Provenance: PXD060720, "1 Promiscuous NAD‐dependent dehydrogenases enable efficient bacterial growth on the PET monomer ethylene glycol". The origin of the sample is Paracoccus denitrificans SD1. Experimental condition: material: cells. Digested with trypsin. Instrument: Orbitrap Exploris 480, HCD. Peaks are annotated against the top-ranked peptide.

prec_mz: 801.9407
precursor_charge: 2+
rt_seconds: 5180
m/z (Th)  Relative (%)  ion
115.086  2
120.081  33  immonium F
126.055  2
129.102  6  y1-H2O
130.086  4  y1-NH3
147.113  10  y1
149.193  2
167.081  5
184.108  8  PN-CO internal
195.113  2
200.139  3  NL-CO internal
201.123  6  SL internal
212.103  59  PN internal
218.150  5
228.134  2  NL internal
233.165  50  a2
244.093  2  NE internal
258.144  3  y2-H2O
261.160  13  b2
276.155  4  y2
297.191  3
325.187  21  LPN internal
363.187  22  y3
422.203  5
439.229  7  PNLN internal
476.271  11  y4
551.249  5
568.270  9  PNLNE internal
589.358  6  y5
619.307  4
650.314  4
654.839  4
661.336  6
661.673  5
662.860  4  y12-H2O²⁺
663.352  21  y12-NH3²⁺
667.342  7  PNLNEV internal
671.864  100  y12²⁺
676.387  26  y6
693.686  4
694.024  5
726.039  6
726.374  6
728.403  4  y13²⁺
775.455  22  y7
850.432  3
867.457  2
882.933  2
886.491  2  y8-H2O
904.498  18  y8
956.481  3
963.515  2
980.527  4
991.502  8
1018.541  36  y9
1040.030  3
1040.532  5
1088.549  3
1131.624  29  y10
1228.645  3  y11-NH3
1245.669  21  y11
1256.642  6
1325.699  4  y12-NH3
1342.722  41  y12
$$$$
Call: FLPNLNEVSLLSEK - confident, 99%
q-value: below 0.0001
Residues the ladder does not order: none